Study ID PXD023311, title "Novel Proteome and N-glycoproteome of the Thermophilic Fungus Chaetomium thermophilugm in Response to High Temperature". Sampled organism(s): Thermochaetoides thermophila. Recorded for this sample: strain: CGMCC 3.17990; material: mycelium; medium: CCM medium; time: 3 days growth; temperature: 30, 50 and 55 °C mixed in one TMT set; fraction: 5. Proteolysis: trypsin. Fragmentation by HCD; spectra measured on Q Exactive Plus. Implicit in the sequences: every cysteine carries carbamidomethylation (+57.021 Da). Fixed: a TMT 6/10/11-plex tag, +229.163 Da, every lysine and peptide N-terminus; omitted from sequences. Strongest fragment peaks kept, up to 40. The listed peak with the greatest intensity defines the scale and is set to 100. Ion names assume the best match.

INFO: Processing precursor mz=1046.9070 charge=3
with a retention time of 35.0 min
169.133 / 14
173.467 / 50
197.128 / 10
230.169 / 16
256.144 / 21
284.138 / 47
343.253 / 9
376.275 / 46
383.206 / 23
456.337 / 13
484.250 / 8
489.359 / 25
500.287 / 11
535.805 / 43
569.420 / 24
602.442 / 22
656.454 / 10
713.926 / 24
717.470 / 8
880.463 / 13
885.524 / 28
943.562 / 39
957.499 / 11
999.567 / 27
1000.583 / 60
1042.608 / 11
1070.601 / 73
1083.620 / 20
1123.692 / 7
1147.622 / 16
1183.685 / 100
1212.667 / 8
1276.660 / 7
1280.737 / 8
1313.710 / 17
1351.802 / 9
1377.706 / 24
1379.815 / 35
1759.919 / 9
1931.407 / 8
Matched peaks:
376.275  y(1) +K
489.359  y(2) +L
602.442  y(3) +L
717.470  y(4) +D
943.562  y(6) +PE
1000.583  y(7) +G
1147.622  y(8) +M(+15.99)
1276.660  y(9) +E
1377.706  y(10) +T
1759.919  y(13) +PWV
880.463  y(13)++
343.253  b(1) +I
456.337  b(2) +I
569.420  b(3) +L
656.454  b(4) +S
885.524  b(6) +ND
999.567  b(7) +N
1070.601  b(8) +A
1183.685  b(9) +L
1280.737  b(10) +P
1379.815  b(11) +V
1083.620  y(8)-CH4SO
1212.667  y(9)-CH4SO
1313.710  y(10)-CH4SO
1042.608  a(8)
1351.802  a(11)
169.133  int. PV-CO
197.128  int. PV
256.144  int. PW-CO
284.138  int. PW
383.206  int. VPW
484.250  int. PWVT
230.169  whole tag
Possible identities:
1) IILSNDNALPVPWVTEM(+15.99)GPEDLLK, 99%
Mods: oxidation on M17
Mass error: -3.1 ppm
Share of listed intensity explained: 84%
Bonds covered: 19 of 23
Protein: Small ribosomal subunit protein mS29 (CTHT_0057250, G0SCH5)
Protein's organism: Chaetomium thermophilum
Measured neutral mass: 3137.699 Da
Order not fixed by the main ion series: N5-D6, P12-V14, P19-E20